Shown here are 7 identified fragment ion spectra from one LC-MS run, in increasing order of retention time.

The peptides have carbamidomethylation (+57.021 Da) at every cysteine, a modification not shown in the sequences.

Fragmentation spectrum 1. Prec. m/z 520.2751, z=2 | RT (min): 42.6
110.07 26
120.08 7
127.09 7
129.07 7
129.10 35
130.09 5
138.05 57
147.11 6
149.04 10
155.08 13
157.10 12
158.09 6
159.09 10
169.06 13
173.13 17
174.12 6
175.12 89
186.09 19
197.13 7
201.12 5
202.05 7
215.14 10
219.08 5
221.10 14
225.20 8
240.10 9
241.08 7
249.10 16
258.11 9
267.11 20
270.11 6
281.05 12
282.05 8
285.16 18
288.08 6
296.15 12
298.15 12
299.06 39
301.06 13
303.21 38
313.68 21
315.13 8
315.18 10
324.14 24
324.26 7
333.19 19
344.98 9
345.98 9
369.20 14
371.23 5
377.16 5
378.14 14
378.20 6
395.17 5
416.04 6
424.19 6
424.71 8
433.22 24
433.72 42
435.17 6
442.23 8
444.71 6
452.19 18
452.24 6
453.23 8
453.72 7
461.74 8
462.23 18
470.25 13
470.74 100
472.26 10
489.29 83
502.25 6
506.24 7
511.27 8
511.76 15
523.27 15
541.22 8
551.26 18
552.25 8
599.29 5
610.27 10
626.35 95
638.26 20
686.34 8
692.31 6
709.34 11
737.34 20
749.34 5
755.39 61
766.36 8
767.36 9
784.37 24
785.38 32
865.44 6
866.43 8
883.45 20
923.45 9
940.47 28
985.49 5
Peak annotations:
| m/z | ion |
|---|---|
| 175.12 | y1 +R |
| 303.21 | y2 +K |
| 489.29 | y3 +W |
| 626.35 | y4 +H |
| 313.68 | y4++ |
| 755.39 | y5 +E |
| 378.20 | y5++ |
| 883.45 | y6 +Q |
| 442.23 | y6++ |
| 940.47 | y7 +G |
| 470.74 | y7++ |
| 157.10 | b2 +VG |
| 285.16 | b3 +Q |
| 551.26 | b5 +EH |
| 737.34 | b6 +W |
| 158.09 | y1-NH3 |
| 472.26 | y3-NH3 |
| 369.20 | y5-H2O++ |
| 866.43 | y6-NH3 |
| 433.72 | y6-NH3++ |
| 923.45 | y7-NH3 |
| 461.74 | y7-H2O++ |
| 462.23 | y7-NH3++ |
| 129.10 | a2 |
| 709.34 | a6 |
| 511.27 | prec-H2O++ |
| 511.76 | prec-NH3++ |
| 186.09 | GQ internal |
| 240.10 | QE-H2O internal |
| 249.10 | EH-H2O internal |
| 258.11 | QE internal |
| 267.11 | EH internal |
| 296.15 | HW-CO internal |
| 315.13 | GQE internal |
| 315.18 | WK internal |
| 324.14 | HW internal |
| 377.16 | QEH-H2O internal |
| 395.17 | QEH internal |
| 452.19 | GQEH internal |
| 452.24 | HWK internal |
| 110.07 | immonium H |
| 159.09 | immonium W |
Best hit: VGQEHWKR
Posterior probability: 0.99
Matched intensity: 61%

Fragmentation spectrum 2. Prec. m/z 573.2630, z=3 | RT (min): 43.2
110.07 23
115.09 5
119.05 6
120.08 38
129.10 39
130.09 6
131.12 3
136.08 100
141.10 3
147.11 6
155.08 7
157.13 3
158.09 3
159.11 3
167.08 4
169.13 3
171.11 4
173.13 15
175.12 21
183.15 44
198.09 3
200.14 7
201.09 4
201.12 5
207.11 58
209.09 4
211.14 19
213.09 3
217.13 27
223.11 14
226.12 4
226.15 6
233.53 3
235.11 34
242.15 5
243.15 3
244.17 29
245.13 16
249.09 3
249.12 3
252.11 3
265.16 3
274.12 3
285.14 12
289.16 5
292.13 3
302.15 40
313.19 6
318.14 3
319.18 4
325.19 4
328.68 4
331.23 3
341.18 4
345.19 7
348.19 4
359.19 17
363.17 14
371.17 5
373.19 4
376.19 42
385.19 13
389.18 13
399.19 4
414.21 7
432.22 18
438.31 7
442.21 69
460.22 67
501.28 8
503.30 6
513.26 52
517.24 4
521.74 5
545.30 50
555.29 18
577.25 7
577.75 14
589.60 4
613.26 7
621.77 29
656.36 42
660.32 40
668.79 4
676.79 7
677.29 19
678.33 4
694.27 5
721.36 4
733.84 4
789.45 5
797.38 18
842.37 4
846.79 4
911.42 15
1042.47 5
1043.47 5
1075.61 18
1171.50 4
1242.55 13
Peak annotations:
| m/z | ion |
|---|---|
| 175.12 | y1 +R |
| 289.16 | y2 +N |
| 376.19 | y3 +S |
| 513.26 | y4 +H |
| 660.32 | y5 +F |
| 797.38 | y6 +H |
| 399.19 | y6++ |
| 911.42 | y7 +N |
| 1042.47 | y8 +M |
| 521.74 | y8++ |
| 1171.50 | y9 +E |
| 1242.55 | y10 +A |
| 621.77 | y10++ |
| 235.11 | b2 +YA |
| 348.19 | b3 +L |
| 158.09 | y1-NH3 |
| 577.25 | y9-H2O++ |
| 577.75 | y9-NH3++ |
| 613.26 | y10-NH3++ |
| 676.79 | y11-H2O++ |
| 677.29 | y11-NH3++ |
| 733.84 | y12-NH3++ |
| 207.11 | a2 |
| 201.09 | AE internal |
| 242.15 | LQ internal |
| 252.11 | NH internal |
| 285.14 | HF internal |
| 313.19 | ALQ internal |
| 110.07 | immonium H |
| 120.08 | immonium F |
| 136.08 | immonium Y |
| 1043.47 | y8 iso1 |
Best hit: YALQAEMNHFHSNR
Posterior probability: 0.99
Matched intensity: 43%

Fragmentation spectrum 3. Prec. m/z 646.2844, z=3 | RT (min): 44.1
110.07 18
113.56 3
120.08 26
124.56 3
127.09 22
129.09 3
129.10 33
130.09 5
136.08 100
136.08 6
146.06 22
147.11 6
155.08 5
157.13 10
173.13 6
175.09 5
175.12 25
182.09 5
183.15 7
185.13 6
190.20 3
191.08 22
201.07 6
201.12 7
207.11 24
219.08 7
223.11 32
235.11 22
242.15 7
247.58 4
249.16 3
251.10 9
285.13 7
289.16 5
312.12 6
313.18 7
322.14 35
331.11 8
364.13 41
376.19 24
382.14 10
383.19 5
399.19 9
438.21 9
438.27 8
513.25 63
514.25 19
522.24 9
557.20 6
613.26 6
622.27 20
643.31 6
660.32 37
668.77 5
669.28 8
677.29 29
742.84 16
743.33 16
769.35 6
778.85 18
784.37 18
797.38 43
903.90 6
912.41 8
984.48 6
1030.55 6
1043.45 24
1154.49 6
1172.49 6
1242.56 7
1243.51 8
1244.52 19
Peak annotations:
| m/z | ion |
|---|---|
| 175.12 | y1 +R |
| 289.16 | y2 +N |
| 376.19 | y3 +S |
| 513.25 | y4 +H |
| 660.32 | y5 +F |
| 797.38 | y6 +H |
| 399.19 | y6++ |
| 912.41 | y7 +N[Deamidated] |
| 1043.45 | y8 +M |
| 522.24 | y8++ |
| 1172.49 | y9 +E |
| 1243.51 | y10 +A |
| 622.27 | y10++ |
| 742.84 | y12++ +LQ |
| 219.08 | b2 +MS |
| 382.14 | b3 +Y |
| 1154.49 | y9-H2O |
| 613.26 | y10-H2O++ |
| 769.35 | y13-H2O++ |
| 201.07 | b2-H2O |
| 364.13 | b3-H2O |
| 677.29 | b6-NH3 |
| 191.08 | a2 |
| 157.13 | AL-CO internal |
| 185.13 | AL internal |
| 207.11 | YA-CO internal |
| 223.11 | SY-CO internal |
| 235.11 | YA internal |
| 242.15 | LQ internal |
| 251.10 | SY internal |
| 285.13 | HF internal |
| 313.18 | ALQ internal |
| 322.14 | SYA internal |
| 110.07 | immonium H |
| 120.08 | immonium F |
| 136.08 | immonium Y |
| 743.33 | y12++ iso1 |
Best hit: MSYALQAEMN[Deamidated]HFHSNR
Posterior probability: 0.99
Matched intensity: 71%

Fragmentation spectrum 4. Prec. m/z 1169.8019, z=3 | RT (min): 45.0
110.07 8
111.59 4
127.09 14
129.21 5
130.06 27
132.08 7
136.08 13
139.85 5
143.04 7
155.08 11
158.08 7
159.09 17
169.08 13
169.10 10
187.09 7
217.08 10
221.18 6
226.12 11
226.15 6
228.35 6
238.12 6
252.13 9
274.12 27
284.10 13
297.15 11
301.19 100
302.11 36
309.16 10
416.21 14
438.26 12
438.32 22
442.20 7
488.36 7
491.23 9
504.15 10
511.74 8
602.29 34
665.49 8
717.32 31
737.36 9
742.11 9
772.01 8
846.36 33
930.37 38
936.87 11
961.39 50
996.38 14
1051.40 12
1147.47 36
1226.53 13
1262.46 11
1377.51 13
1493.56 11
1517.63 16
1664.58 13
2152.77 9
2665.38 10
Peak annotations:
| m/z | ion |
|---|---|
| 301.19 | y3 +GPK |
| 416.21 | y4 +D |
| 602.29 | y5 +W |
| 717.32 | y6 +D |
| 846.36 | y7 +E |
| 961.39 | y8 +D |
| 1147.47 | y9 +W |
| 1377.51 | y11 +DD |
| 1664.58 | y14 +GDD |
| 302.11 | b2 +N[Deamidated]W |
| 930.37 | b8 |
| 1226.53 | b11 +PQA |
| 1517.63 | b13 +YQ |
| 226.15 | y2-H2O |
| 1051.40 | y19-NH3++ |
| 284.10 | b2-H2O |
| 274.12 | a2 |
| 127.09 | GP-CO internal |
| 155.08 | GP internal |
| 169.10 | PA internal |
| 217.08 | DT internal |
| 226.12 | PQ internal |
| 297.15 | PQA internal |
| 110.07 | immonium H |
| 136.08 | immonium Y |
| 159.09 | immonium W |
Best hit: N[Deamidated]WDTAFGHPQAYQGPATGDDDDWDEDWDGPK
Posterior probability: 0.90
Matched intensity: 67%

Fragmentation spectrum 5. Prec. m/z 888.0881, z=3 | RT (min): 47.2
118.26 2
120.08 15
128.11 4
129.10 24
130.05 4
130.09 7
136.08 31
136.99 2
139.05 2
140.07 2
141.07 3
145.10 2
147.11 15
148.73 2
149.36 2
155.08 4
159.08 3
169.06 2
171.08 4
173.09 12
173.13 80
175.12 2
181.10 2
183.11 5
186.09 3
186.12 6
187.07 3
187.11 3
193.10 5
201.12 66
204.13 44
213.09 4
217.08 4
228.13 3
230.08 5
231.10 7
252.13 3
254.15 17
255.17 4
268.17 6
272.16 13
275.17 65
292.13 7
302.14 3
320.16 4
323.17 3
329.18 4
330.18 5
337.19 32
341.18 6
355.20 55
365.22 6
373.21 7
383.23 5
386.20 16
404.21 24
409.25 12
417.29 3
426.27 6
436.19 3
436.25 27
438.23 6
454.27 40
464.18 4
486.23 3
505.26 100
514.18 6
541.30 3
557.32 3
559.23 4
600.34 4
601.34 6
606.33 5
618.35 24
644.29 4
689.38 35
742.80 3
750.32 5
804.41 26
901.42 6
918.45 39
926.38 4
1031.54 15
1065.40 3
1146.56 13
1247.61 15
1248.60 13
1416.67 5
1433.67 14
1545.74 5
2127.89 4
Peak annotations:
| m/z | ion |
|---|---|
| 147.11 | y1 +K |
| 204.13 | y2 +G |
| 275.17 | y3 +A |
| 404.21 | y4 +E |
| 505.26 | y5 +T |
| 618.35 | y6 +I |
| 689.38 | y7 +A |
| 804.41 | y8 +D |
| 918.45 | y9 +N |
| 1031.54 | y10 +L |
| 1146.56 | y11 +D |
| 1247.61 | y12 +T |
| 1433.67 | y14 +GE |
| 201.12 | b2 +SL |
| 272.16 | b3 +A |
| 373.21 | b4 +T |
| 129.10 | y1-H2O |
| 130.09 | y1-NH3 |
| 186.12 | y2-H2O |
| 187.11 | y2-NH3 |
| 386.20 | y4-H2O |
| 600.34 | y6-H2O |
| 901.42 | y9-NH3 |
| 183.11 | b2-H2O |
| 254.15 | b3-H2O |
| 355.20 | b4-H2O |
| 454.27 | b5-H2O |
| 601.34 | b6-H2O |
| 173.13 | a2 |
| 145.10 | AT-CO internal |
| 155.08 | AT-H2O internal |
| 159.08 | GE-CO internal |
| 169.06 | GE-H2O internal |
| 173.09 | AT internal |
| 186.09 | QG internal |
| 187.07 | GE internal |
| 213.09 | ET-H2O internal |
| 217.08 | TD internal |
| 228.13 | LN internal |
| 230.08 | ND internal |
| 231.10 | ET internal |
| 292.13 | YQ internal |
| 302.14 | TEA internal |
| 120.08 | immonium F |
| 136.08 | immonium Y |
Best hit: SLATVFSSSGYQGETDLNDAITEAGK with an M+1 precursor
Posterior probability: 0.90
Matched intensity: 78%

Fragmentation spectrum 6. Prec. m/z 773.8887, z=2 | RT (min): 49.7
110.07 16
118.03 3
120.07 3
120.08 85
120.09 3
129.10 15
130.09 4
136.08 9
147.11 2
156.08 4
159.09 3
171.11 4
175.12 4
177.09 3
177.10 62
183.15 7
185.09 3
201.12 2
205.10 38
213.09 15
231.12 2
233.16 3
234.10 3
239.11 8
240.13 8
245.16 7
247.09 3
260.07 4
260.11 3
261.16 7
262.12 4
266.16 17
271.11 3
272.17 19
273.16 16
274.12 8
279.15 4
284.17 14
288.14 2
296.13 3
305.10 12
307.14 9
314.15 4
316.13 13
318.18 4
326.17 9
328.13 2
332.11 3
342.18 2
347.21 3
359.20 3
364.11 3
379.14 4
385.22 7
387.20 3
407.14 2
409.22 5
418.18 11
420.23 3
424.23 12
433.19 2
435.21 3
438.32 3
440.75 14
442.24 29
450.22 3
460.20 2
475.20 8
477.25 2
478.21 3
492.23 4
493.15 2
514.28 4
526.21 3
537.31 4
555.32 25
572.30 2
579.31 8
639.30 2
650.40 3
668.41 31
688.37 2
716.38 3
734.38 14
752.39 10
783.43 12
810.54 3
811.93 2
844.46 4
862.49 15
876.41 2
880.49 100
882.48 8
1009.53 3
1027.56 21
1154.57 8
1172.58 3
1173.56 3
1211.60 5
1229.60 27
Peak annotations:
| m/z | ion |
|---|---|
| 147.11 | y1 +K |
| 284.17 | y2 +H |
| 385.22 | y3 +T |
| 442.24 | y4 +G |
| 555.32 | y5 +I |
| 668.41 | y6 +I |
| 783.43 | y7 +D |
| 880.49 | y8 +P |
| 440.75 | y8++ |
| 1027.56 | y9 +F |
| 514.28 | y9++ |
| 129.10 | y1-H2O |
| 130.09 | y1-NH3 |
| 266.16 | y2-H2O |
| 424.23 | y4-H2O |
| 537.31 | y5-H2O |
| 650.40 | y6-H2O |
| 862.49 | y8-H2O |
| 1009.53 | y9-H2O |
| 342.18 | b3-H2O |
| 171.11 | LG internal |
| 185.09 | PD-CO internal |
| 213.09 | PD internal |
| 239.11 | TH internal |
| 296.13 | GTH internal |
| 326.17 | PDI internal |
| 409.22 | IGTH internal |
| 478.21 | LGCF internal |
| 110.07 | immonium H |
| 120.08 | immonium F |
Best hit: [Acetyl]-FLGCFPDIIGTHK
Posterior probability: 0.99
Matched intensity: 52%

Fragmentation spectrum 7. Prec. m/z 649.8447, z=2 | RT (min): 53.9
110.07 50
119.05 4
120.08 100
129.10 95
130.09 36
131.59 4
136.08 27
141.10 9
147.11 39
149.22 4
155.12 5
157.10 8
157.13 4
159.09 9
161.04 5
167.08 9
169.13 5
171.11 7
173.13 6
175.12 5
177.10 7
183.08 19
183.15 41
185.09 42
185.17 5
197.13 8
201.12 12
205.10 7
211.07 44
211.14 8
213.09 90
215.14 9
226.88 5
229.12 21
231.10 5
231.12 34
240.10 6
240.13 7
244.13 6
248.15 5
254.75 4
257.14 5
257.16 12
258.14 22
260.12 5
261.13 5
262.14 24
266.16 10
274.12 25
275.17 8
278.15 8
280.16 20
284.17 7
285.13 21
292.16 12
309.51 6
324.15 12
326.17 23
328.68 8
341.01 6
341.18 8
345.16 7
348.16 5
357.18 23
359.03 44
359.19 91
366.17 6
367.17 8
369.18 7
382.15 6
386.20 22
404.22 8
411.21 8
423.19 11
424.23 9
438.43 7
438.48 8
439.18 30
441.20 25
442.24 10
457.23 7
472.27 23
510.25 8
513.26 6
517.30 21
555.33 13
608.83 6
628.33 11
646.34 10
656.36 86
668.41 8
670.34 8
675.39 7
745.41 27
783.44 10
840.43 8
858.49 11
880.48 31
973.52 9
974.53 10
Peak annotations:
| m/z | ion |
|---|---|
| 147.11 | y1 +K |
| 275.17 | y2 +Q |
| 404.22 | y3 +E |
| 517.30 | y4 +I |
| 646.34 | y5 +E |
| 745.41 | y6 +V |
| 858.49 | y7 +L |
| 973.52 | y8 +D |
| 213.09 | b2 +PD |
| 326.17 | b3 +L |
| 441.20 | b4 +D |
| 129.10 | y1-H2O |
| 130.09 | y1-NH3 |
| 257.16 | y2-H2O |
| 258.14 | y2-NH3 |
| 386.20 | y3-H2O |
| 628.33 | y5-H2O |
| 423.19 | b4-H2O |
| 185.09 | a2 |
| 974.53 | y8 iso1 |
Best hit: PDLDLVEIEQK
Posterior probability: 0.99
Matched intensity: 31%

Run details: In terms of species, the sample is from Homo sapiens. Fragmentation mode: HCD.